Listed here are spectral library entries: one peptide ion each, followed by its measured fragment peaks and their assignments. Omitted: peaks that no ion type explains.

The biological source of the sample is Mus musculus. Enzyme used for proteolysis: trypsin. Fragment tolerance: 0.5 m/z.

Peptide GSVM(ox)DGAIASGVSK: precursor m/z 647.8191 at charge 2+
390.24:13.9 "y_4+"
477.26:34.7 "y_5+"
506.13:8.7 "b_5+"
526.35:26.6 "y_11++"
548.27:67.4 "y_6+"
549.28:22.2 "y_6+ iso1"
616.22:32.9 "b_7-H2O+"
634.23:17.2 "b_7+"
638.56:100.0 "parent-H2O++"
661.40:35.2 "y_7+"
662.47:11.7 "y_7+ iso1"
729.38:18.2 "b_8-H2O+"
730.28:7.1 "b_8-H2O+ iso1"
732.51:10.5 "y_8+"
747.34:21.1 "b_8+"
748.37:12.5 "b_8+ iso1"
789.46:22.5 "y_9+"
790.54:8.6 "y_9+ iso1"
800.42:13.6 "b_9-H2O+"
818.39:12.5 "b_9+"
887.47:9.8 "y_10-NH3+ or b_10-H2O+"
904.52:25.3 "y_10+"
905.52:10.8 "y_10+ iso1"
1043.59:11.7 "b_12-H2O+"
1044.64:7.9 "b_12-H2O+ iso1"
1051.59:25.6 "y_11+"
1052.53:7.2 "y_11+ iso1"
1061.56:12.9 "b_12+"
1148.64:8.1 "b_13+"
Probability correct: 99%

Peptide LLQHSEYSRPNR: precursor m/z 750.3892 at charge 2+
386.20:11.4 "y_3+"
579.49:11.3 "b_5+"
611.30:12.6 "y_5-H2O+"
690.38:19.9 "b_6-H2O+"
708.47:26.5 "b_6+"
741.61:100.0 "parent-H2O++"
792.42:11.7 "y_6+"
991.46:17.4 "y_8-NH3+"
1114.74:15.1 "b_9+"
Probability correct: 98%